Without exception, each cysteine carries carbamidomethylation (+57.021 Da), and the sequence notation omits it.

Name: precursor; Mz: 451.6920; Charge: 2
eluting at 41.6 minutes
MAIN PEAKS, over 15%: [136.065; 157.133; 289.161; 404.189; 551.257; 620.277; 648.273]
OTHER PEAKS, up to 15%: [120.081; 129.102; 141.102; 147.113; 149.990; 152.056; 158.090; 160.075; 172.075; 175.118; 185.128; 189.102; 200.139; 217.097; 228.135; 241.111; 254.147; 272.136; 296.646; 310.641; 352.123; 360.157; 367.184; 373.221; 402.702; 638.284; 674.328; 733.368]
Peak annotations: 175.118 = y1; 289.161 = y2; 404.189 = y3; 551.257 = y4; 185.128 = b2; 352.123 = b3; 158.090 = y1-NH3; 272.136 = y2-NH3; 620.277 = y5-H3PO4; 310.641 = y5-H3PO4++; 733.368 = y6-H3PO4; 367.184 = y6-H3PO4++; 254.147 = b3-H3PO4; 157.133 = a2; 402.702 = prec-H3PO4++; 120.081 = imm. F
Candidate sequences:
  ALS(+79.97)FDNR (high, 99%)
Modifications: phosphorylation on S3
Precursor mass error: -0.1 ppm
Bonds covered: 5 of 6
Protein: Protein kinase C epsilon type (PRKCE, Q02156)

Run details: The origin of the sample is Homo sapiens. Experimental condition: material: cancer cell line. Digestion: trypsin. Spectra from Q Exactive Plus.